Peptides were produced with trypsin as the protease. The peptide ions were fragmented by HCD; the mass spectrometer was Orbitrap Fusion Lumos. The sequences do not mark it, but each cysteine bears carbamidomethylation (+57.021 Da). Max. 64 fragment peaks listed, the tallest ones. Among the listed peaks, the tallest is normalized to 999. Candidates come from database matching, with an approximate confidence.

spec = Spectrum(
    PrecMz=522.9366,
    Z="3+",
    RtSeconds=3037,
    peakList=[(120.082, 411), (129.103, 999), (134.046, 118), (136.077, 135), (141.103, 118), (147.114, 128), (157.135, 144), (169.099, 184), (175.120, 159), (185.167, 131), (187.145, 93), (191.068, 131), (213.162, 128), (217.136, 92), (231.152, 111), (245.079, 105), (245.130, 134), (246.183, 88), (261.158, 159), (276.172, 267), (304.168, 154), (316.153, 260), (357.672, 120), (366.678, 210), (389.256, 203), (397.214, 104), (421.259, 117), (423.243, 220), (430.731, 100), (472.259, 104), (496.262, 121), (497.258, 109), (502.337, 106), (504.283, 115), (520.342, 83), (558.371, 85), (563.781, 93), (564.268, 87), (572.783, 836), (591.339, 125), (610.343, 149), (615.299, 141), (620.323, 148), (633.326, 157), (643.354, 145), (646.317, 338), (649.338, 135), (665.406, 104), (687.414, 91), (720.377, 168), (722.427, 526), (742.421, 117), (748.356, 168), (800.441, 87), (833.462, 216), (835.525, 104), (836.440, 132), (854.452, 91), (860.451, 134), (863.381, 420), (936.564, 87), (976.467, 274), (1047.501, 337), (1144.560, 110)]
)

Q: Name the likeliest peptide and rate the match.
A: FKFPALDDEDKNK
Confidence in the match: confident, 99%

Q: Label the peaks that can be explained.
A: 129.103 [y1-H2O] | 572.783 [y10++] | 863.381 [y7] | 120.082 [Imm-F] | 646.317 [y11++] | 1047.501 [y9] | 976.467 [y8] | 276.172 [b2] | 423.243 [b3] | 389.256 [y3] | 748.356 [y6] | 261.158 [y2] | 633.326 [y5] | 147.114 [y1] | 591.339 [b5] | 504.283 [y4] | 1144.560 [y10] | 397.214 [int PALD] | 563.781 [y10-H2O++] | 564.268 [y10-NH3++]
Looks chimeric with: HIQHDTIGYLLTR, charge 3, m/z 522.96; its peaks: 175.120 [y1] | 502.337 [y4] | 665.406 [y5] | 722.427 [y6] | 936.564 [y8]